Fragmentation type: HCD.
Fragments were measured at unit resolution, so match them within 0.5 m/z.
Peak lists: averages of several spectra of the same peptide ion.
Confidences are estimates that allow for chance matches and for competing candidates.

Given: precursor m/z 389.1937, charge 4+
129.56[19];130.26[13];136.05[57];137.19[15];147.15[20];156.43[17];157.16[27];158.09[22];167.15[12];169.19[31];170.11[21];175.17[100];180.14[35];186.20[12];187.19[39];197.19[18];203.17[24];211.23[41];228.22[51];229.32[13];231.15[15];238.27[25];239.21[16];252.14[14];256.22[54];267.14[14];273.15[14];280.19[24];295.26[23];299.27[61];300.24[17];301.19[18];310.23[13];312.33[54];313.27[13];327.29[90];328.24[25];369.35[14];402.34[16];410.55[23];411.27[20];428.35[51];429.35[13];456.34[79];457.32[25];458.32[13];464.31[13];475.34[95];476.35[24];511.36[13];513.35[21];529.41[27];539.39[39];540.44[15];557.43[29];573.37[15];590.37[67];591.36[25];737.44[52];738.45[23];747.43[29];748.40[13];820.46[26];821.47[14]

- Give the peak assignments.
  175.17 y1 +R
312.33 y2 +H
475.34 y3 +Y
590.37 y4 +D
737.44 y5 +F
369.35 y5 2+
256.22 b2 +RV
327.29 b3 +A
456.34 b4 +E
557.43 b5 +T
295.26 y2-NH3
573.37 y4-NH3
310.23 b3-NH3
539.39 b5-H2O
228.22 a2
299.27 a3
529.41 a5
238.27 b2-H2O or y3 2+
136.05 immonium Y
476.35 y3 iso1
591.36 y4 iso1
738.45 y5 iso1

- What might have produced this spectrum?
  RVAETLM[Oxidation]FDYHR (prob. 99%)